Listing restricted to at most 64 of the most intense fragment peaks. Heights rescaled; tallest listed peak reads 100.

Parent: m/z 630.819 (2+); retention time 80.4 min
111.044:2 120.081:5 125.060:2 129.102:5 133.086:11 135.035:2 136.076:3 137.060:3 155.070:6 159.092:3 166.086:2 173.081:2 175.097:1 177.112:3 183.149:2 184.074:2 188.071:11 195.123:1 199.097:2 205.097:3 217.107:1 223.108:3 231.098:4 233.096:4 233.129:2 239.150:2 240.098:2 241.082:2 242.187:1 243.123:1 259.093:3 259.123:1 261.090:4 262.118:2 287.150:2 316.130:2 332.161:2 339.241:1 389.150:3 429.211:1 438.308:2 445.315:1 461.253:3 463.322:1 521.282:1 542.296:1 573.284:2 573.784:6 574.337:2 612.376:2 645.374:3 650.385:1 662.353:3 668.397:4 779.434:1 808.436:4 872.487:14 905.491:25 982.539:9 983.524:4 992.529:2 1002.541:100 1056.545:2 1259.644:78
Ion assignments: [(205.097, "y1"), (262.118, "y2"), (461.253, "y4"), (574.337, "y5"), (645.374, "y6"), (808.436, "y7"), (905.491, "y8"), (1002.541, "y9"), (259.093, "b2"), (1056.545, "b10"), (241.082, "b2-H2O"), (231.098, "a2"), (242.187, "internal-IK"), (332.161, "internal-PYA"), (429.211, "internal-PPYA"), (542.296, "internal-PPYAI"), (136.076, "imm(Y)"), (159.092, "imm(W)")]
What it could be:
1. EEPPYAIKAGW, probability 0.99
Modifications: none | Elemental formula: C60H85N13O17 | Share of listed intensity explained: 42% | Bond coverage: 8 of 10 | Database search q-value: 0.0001 | Organism: Homo sapiens | Neutral mass: 1259.623 Da

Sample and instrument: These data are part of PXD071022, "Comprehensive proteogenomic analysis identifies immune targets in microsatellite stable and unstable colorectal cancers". organism=Homo sapiens. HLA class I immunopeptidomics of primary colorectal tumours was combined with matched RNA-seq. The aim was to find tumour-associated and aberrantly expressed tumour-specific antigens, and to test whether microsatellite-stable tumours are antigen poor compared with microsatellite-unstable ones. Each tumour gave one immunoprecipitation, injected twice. Prep note: protease digestion skipped. Acquired on Orbitrap Ascend.